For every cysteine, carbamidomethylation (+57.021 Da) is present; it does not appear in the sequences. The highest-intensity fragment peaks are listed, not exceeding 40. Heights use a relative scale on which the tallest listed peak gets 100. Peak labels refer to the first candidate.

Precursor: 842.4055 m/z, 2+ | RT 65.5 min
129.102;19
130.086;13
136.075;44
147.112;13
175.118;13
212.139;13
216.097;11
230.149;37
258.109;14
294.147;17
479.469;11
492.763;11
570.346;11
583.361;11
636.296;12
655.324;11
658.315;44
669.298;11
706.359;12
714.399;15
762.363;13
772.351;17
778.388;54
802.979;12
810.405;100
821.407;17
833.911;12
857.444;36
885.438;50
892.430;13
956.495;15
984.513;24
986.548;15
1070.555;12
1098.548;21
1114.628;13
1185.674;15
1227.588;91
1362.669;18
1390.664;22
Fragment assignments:
precursor-CH4SO++	810.405
b11	1227.588
b8	885.438
b6	658.315
Y immonium	136.075
y2-CH4SO	230.149
a8	857.444
b9	984.513
b12	1390.664
b10	1098.548
y1-H2O	129.102
a12	1362.669
y2	294.147
b7	772.351
y1-NH3	130.086
y1	147.112
y5-CH4SO	636.296
a10	1070.555
b9++	492.763
Candidate: RADVTDNLVNEYM(+15.99)K
Confidence: 0.99
Elemental formula: C70H114N20O26S
Precursor error: +1.8 ppm
Backbone bonds with an ion: 8 of 13
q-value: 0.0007
Protein match: Tryptophan--tRNA ligase, cytoplasmic (MEDL_639, A0A8S3PQD7)
Position in protein: 388-401
Observed mass: 1682.796 Da
Residues the ladder does not order: R1-D6

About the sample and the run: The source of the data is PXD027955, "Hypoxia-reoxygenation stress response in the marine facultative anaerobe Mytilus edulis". Biological source: Mytilus edulis. Sample details: material: digestive gland mitochondria; extract: phosphoprotein enrichment; treatment: hypoxia-reoxygenation (10 min anoxia, 15 min reoxygenation). The peptides result from digestion with trypsin. The measurements were made on Q Exactive.